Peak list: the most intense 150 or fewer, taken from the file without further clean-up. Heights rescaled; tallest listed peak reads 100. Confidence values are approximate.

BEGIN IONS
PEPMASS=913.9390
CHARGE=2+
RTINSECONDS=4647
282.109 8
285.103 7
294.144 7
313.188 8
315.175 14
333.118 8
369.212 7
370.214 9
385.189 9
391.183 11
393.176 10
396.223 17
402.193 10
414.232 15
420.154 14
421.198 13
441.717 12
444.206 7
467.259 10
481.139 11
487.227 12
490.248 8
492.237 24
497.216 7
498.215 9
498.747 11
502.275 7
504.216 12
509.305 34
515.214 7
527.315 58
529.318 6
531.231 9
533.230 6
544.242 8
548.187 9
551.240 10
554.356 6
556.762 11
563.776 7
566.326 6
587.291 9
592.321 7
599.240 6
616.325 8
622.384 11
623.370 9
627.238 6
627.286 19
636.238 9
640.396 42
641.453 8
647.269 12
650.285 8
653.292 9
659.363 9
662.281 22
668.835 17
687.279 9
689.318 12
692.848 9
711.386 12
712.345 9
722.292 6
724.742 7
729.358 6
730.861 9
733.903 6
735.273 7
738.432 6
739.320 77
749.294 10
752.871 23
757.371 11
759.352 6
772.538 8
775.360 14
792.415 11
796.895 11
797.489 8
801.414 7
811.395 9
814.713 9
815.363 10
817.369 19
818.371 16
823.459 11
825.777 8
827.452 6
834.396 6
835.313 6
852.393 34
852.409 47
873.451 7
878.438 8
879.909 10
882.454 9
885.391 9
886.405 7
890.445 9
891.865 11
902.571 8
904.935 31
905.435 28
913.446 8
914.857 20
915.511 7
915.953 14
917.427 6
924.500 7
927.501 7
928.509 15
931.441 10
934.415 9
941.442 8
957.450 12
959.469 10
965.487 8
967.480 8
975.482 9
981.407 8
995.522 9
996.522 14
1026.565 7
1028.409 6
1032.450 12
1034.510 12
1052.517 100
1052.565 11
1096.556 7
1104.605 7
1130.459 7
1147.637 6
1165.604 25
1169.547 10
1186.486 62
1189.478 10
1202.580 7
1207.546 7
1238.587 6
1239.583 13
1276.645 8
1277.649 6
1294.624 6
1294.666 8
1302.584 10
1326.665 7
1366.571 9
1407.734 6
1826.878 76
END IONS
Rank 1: MSNSLEISLISDNEFK [0.99]
Matched intensity: 28%
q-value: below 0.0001
From protein: Glycerophosphocholine phosphodiesterase GPCPD1 (GPCPD1, E1BGB9)
Protein positions: 182-197
Precursor neutral mass: 1825.863 Da
Interpreted peaks: 1052.517 y9, 739.320 y6, 1826.878 parent, 852.409 y7, 904.935 parent-H2O++, 905.435 parent-H2O++ iso1, 1165.604 y10, 662.281 b6, 420.154 b4, 775.360 b7, 1034.510 y9-H2O, 957.450 b9-H2O, 402.193 int SNSL, 975.482 b9, 333.118 b3, 965.487 y8, 1294.666 y11, 1276.645 y11-H2O, 444.206 int NSLE, 1277.649 y11-H2O iso1, 722.292 y6-NH3, 834.396 y7-H2O, 533.230 b5, 1407.734 y12

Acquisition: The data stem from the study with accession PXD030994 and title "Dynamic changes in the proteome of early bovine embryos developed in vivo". organism=Bos taurus. Sample details: strain: Holstein (donor dams); material: pooled embryos; setting: developed in vivo; time: blastocyst. The sample was digested using trypsin. Acquisition instrument: timsTOF Pro.